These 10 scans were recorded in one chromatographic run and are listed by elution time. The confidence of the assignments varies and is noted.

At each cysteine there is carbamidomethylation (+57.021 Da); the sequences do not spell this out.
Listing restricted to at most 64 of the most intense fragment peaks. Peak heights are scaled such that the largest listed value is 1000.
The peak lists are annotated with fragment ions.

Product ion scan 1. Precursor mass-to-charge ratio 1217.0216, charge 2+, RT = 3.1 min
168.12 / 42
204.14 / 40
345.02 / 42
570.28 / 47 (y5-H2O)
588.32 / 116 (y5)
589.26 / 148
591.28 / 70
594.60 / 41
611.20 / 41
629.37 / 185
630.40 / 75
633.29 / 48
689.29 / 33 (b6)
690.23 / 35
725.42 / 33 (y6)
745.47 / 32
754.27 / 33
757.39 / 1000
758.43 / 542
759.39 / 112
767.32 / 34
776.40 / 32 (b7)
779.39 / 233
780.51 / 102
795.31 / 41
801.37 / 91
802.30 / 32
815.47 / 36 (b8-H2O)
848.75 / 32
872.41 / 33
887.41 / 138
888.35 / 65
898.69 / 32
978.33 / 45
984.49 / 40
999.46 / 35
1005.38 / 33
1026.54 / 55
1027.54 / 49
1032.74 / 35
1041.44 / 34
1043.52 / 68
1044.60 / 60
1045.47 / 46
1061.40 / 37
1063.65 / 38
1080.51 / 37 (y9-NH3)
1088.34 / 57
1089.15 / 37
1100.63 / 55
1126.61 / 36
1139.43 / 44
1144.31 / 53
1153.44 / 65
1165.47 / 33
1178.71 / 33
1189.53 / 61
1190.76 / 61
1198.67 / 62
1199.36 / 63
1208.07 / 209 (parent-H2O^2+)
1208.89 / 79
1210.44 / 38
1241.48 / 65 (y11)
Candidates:
  EKSSQESGEETGSQEN(deam)HPQESK (prob. 35%)
  EKSSQESGEETGSQ(deam)ENHPQESK (prob. 30%)
  other (prob. 35%)
Observed mass: 2432.029 Da

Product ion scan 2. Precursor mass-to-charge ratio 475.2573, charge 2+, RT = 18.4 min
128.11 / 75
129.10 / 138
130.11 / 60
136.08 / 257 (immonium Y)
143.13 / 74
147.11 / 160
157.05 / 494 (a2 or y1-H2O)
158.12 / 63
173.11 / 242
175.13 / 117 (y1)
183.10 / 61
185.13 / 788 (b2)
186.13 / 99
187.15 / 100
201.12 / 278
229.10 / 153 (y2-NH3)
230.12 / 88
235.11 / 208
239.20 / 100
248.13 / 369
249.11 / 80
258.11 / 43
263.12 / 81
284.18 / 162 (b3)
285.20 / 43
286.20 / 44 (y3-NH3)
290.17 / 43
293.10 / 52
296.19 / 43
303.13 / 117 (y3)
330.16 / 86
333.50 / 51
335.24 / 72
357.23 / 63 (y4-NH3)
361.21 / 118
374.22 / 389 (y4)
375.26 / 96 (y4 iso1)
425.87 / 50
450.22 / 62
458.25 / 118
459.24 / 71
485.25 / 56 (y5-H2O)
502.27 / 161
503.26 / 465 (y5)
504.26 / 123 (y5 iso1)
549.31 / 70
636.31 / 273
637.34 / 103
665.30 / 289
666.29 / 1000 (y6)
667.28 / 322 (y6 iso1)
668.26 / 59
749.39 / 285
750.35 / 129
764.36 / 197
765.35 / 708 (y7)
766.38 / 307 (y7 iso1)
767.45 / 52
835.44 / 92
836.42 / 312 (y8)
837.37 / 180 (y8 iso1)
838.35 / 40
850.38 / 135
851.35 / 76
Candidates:
  LAVYQ(deam)AGAR (prob. 90%)
Chemical formula: C42H68N12O13; Calculated mass: 948.5029 Da; Bonds covered: 7 of 8; Observed mass: 948.500 Da

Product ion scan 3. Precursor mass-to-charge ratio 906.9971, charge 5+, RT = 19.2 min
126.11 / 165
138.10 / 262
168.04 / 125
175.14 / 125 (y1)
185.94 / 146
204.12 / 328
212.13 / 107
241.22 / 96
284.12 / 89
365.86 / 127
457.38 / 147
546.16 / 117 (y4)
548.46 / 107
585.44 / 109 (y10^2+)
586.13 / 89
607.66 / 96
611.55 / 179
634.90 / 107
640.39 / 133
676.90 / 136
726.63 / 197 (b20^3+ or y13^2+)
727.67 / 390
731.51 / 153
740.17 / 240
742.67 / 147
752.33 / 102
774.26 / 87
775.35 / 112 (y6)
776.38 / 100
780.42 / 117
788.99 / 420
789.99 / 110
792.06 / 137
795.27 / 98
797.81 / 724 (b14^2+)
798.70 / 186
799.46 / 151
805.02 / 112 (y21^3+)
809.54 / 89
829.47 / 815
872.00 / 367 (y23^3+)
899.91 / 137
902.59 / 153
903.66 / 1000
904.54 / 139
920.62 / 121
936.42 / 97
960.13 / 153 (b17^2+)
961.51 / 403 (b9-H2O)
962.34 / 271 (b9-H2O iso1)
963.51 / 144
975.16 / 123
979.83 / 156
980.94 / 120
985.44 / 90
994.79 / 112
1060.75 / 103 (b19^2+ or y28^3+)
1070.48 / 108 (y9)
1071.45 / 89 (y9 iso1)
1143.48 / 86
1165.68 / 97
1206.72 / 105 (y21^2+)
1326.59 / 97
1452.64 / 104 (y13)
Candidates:
  HSQGLRDQGNQ(deam)EQDPNISNGEEEEEKEPGEVGTHNDNQER (prob. 20%)
  HSQGLRDQGNQEQ(deam)DPNISNGEEEEEKEPGEVGTHNDNQER (prob. 20%)
  HSQ(deam)GLRDQGNQEQDPNISNGEEEEEKEPGEVGTHNDNQER (prob. 15%)
  HSQGLRDQ(deam)GNQEQDPNISNGEEEEEKEPGEVGTHNDNQER (prob. 10%)
  other (prob. 35%)
Observed mass: 4529.949 Da

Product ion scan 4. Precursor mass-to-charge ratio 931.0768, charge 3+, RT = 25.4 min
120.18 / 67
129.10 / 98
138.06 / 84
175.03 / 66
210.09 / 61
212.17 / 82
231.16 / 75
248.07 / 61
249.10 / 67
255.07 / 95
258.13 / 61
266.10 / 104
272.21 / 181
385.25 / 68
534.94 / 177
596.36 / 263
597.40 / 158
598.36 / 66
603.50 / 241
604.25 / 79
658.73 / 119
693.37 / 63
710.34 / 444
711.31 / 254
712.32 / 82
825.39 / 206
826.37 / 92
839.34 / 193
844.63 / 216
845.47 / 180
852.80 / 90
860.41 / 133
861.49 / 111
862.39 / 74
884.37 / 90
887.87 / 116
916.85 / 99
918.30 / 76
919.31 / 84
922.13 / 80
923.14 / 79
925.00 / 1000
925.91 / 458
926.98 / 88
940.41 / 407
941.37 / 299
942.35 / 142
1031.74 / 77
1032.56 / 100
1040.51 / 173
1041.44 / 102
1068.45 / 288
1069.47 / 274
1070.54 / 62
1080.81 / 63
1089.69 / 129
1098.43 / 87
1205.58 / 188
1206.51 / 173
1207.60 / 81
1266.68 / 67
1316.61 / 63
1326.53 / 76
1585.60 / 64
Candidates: none found
Observed mass: 2790.209 Da

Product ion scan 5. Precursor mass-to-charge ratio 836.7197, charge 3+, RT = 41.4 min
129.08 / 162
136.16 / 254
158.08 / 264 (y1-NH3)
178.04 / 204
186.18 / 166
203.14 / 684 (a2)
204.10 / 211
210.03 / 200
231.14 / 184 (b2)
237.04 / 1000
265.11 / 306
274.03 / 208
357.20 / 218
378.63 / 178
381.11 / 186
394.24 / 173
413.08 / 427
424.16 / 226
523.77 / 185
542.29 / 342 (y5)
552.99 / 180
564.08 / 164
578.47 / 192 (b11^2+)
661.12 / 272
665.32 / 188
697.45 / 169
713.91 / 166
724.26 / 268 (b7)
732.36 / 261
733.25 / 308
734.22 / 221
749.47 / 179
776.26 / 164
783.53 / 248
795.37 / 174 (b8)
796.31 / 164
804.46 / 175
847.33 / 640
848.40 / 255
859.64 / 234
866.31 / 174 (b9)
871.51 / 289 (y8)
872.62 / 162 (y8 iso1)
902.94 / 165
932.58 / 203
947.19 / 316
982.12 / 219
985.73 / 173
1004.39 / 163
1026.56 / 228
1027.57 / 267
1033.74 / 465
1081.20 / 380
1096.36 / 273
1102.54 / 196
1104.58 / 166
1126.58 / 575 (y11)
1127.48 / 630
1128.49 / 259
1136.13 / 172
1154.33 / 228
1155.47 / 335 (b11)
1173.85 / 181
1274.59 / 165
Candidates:
  DDDGALHAACQ(deam)VQPSATLDAAQPR (prob. 25%)
  DDDGALHAACQVQ(deam)PSATLDAAQPR (prob. 10%)
  other (prob. 65%)
Observed mass: 2507.137 Da

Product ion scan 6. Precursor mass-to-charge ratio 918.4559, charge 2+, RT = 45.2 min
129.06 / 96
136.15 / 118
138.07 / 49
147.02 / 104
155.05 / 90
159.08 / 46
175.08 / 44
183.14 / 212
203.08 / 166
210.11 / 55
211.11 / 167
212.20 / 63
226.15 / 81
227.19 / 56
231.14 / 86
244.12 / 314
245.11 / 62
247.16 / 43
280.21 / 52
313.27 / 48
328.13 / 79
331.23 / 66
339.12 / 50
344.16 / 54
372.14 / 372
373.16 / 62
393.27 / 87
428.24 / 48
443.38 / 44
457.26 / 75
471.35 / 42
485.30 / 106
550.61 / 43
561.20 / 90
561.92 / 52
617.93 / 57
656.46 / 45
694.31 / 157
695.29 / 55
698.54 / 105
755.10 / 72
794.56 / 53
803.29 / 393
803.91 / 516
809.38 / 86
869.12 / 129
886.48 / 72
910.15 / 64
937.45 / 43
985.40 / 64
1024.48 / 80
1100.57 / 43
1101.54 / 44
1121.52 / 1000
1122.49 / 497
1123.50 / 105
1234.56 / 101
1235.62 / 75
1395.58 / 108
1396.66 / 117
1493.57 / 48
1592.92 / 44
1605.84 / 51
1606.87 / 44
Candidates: unidentified
Observed mass: 1834.897 Da

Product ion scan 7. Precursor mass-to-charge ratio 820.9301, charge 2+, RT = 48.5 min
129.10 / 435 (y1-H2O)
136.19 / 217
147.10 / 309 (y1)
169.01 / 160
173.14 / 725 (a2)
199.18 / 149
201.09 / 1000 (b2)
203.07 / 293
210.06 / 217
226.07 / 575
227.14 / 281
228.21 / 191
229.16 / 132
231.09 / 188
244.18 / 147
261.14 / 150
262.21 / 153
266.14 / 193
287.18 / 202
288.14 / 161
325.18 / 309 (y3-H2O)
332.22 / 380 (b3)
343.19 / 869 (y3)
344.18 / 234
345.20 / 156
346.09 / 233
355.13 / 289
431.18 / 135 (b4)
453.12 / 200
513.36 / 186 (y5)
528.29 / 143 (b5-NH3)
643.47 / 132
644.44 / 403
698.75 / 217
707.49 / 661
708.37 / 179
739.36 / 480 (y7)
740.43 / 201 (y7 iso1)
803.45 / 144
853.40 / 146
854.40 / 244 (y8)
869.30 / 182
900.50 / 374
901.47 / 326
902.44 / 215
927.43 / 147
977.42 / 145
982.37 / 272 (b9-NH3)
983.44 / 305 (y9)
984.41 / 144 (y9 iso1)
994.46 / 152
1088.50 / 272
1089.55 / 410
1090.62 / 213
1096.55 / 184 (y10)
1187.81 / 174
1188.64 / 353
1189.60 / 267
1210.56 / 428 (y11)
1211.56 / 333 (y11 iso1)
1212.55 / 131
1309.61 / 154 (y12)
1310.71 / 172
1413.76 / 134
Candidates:
  TVMVNIEN(deam)PEGIPVK (prob. 90%)
Chemical formula: C72H121N17O24S; Calculated mass: 1639.8491 Da; Bonds covered: 10 of 14; Observed mass: 1639.846 Da

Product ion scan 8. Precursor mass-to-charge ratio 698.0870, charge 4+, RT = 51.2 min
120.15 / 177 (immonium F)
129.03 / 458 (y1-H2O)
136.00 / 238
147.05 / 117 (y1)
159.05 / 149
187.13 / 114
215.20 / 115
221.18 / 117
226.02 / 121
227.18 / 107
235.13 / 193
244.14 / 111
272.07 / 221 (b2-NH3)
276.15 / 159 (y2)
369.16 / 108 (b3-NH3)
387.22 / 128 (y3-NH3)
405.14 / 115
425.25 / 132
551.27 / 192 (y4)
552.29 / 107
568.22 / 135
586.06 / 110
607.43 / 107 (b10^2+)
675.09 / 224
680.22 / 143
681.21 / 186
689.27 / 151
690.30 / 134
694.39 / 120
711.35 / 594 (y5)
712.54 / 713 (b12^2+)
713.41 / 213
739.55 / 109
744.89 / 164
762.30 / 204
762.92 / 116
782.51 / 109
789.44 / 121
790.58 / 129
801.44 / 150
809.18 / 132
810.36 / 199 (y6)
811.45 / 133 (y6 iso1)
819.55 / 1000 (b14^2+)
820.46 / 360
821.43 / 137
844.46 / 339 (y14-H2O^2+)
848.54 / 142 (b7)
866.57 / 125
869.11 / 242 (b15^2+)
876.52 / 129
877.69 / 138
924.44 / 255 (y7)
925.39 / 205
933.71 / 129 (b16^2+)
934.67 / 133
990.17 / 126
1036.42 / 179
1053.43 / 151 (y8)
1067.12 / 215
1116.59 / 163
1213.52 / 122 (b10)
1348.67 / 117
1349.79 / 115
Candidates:
  CKPVN(deam)TFVHEPLVDVQ(deam)NVCFQEK (prob. 40%)
  CKPVN(deam)TFVHEPLVDVQN(deam)VCFQEK (prob. 30%)
  CKPVN(deam)TFVHEPLVDVQNVCFQ(deam)EK (prob. 20%)
Observed mass: 2788.319 Da

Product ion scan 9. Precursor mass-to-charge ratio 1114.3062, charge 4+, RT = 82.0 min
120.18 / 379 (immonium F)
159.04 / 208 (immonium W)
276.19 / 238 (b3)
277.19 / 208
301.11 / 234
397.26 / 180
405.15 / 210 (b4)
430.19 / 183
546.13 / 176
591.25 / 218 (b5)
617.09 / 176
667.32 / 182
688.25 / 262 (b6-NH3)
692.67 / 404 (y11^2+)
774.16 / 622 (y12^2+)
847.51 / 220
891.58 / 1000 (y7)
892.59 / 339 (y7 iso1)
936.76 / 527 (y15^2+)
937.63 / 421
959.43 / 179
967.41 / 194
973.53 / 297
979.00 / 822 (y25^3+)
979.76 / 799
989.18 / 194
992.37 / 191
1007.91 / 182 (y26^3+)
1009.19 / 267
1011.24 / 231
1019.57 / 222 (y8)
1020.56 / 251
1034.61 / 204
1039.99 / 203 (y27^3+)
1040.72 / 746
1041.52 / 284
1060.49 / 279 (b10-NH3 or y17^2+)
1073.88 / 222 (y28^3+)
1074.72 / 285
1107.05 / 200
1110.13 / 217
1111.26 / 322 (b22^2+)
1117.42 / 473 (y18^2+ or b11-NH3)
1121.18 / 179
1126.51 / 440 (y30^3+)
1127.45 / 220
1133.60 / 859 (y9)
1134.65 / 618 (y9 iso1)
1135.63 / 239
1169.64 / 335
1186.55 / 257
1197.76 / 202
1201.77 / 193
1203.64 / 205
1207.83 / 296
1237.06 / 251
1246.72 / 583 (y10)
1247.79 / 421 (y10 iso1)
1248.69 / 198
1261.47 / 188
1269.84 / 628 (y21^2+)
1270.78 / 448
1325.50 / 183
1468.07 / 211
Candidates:
  AGFEWNEDGAGTTPSPGLQPAHLTFPLDYHLNQPFIFVLR picked at isotope +1 (prob. 85%)
  other (prob. 15%)
Chemical formula: C208H298N52O58; Calculated mass: 4452.1968 Da; Bonds covered: 17 of 39; Observed mass: 4453.196 Da (M+1 peak)

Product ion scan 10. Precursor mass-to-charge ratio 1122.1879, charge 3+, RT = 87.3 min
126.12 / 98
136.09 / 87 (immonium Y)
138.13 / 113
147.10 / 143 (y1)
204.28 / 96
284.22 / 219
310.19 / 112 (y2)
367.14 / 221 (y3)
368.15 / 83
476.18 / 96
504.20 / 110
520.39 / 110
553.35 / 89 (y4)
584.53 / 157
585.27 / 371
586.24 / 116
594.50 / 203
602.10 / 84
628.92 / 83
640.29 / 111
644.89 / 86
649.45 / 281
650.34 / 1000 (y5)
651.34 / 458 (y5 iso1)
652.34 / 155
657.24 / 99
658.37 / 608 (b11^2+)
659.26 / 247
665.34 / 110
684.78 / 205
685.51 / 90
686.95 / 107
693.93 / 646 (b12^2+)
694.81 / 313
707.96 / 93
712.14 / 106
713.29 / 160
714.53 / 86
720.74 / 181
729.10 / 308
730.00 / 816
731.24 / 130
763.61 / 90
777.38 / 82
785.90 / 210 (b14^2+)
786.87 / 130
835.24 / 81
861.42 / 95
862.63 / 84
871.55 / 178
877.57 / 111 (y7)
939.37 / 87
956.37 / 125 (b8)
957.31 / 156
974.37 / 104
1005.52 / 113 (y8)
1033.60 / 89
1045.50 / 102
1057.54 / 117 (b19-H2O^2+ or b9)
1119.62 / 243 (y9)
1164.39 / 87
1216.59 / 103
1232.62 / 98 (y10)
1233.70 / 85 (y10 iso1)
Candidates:
  QPNCDDPETEEAALVAIDYINQNLPWGYK picked at isotope +1 (prob. 90%)
Chemical formula: C148H219N37O51S; Calculated mass: 3362.5401 Da; Bonds covered: 13 of 28; Observed mass: 3363.542 Da (M+1 peak)

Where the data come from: Derived from Homo sapiens. Conditions of this sample: material: cerebrospinal fluid; clinical group: non-pregnant. Enzymatic digestion was performed using trypsin. Peptides were fragmented with HCD and the spectra were recorded on Orbitrap Fusion Lumos. Fragment tolerance: 0.5 m/z.